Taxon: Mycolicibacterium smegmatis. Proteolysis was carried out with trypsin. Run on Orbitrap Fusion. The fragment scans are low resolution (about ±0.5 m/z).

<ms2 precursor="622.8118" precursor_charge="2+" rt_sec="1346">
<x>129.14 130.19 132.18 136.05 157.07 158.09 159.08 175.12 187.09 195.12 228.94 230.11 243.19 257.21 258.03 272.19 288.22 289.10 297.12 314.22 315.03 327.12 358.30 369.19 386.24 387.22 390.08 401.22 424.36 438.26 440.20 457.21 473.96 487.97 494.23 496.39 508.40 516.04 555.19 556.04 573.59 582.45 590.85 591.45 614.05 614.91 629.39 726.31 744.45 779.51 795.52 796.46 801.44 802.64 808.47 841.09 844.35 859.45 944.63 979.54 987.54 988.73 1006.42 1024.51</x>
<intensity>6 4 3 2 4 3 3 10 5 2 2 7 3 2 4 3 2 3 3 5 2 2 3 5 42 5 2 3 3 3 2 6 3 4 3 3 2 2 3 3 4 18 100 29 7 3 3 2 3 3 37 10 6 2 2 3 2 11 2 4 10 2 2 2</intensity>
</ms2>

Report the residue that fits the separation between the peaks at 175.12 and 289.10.
Here the gap is 113.98, a match for asparagine (N) with its residue mass of 114.04.

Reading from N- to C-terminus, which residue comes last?
R = arginine.

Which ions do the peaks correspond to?
129.14 → a1
157.07 → y1-H2O
175.12 → y1
243.19 → a2
272.19 → y2-NH3
289.10 → y2
358.30 → a3
369.19 → b3-NH3
386.24 → b3
387.22 → b3 13C
859.45 → y7

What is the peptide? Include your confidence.
RNDPM(ox)VNINR 0.99

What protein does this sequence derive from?
Acyl-CoA:diacylglycerol acyltransferase (MSMEI_6404, I7FNG4), residues 225 to 234.

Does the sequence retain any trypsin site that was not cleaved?
Missed sites: 1, after R1.